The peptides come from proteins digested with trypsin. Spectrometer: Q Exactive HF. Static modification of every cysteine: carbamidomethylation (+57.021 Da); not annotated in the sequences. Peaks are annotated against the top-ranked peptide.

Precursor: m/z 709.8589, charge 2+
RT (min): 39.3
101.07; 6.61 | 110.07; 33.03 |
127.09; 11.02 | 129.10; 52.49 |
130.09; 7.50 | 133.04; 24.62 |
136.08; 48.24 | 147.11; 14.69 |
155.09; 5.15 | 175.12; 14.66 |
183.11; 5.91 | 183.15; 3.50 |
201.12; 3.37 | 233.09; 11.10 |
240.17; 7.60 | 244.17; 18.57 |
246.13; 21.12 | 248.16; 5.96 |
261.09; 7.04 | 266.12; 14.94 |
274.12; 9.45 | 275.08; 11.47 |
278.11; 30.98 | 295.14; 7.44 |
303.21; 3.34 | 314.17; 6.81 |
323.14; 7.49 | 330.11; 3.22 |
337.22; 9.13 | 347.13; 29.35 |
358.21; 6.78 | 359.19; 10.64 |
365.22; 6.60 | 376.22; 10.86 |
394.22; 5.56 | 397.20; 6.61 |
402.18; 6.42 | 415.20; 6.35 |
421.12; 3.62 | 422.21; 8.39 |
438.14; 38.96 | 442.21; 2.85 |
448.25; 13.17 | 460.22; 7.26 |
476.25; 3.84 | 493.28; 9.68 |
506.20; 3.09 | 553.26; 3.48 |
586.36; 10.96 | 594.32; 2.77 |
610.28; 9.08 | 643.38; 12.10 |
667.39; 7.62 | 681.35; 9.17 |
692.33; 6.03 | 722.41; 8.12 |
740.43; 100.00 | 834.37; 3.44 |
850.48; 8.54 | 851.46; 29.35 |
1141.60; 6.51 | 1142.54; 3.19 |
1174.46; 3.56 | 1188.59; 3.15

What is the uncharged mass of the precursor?
1417.703 Da [(m/z − 1.00728) × 2].

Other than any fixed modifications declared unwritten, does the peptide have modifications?
Nope.

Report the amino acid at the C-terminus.
K = lysine.

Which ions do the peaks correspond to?
y7+ = 740.43; y1-H2O+ = 129.10; Y immonium = 136.08; b3+ = 438.14; b2+ = 278.11; y8-NH3+ = 851.46; C(cam) immonium = 133.04; internal CI-CO = 246.13; y1+ = 147.11; y6+ = 643.38; internal NC = 275.08; y5+ = 586.36; y3+ = 376.22; y3-NH3+ = 359.19; internal PGPIQ = 493.28; internal CI = 274.12; y8-H2O+ = 850.48; y7-H2O+ = 722.41; y1-NH3+ = 130.09; b2-NH3+ = 261.09; y3-H2O+ = 358.21; Q immonium = 101.07; internal PGPI = 365.22; y10+ = 1141.60; internal CIQ = 402.18; y2+ = 248.16; b3-NH3+ = 421.12

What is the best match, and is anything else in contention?
YNCIQPGPIQTK
How sure: 99%

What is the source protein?
2,4-dienoyl-CoA reductase, mitochondrial (DPMN_170479, A0A9D4DZC3), residues 185 to 196.

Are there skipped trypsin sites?
Zero missed sites.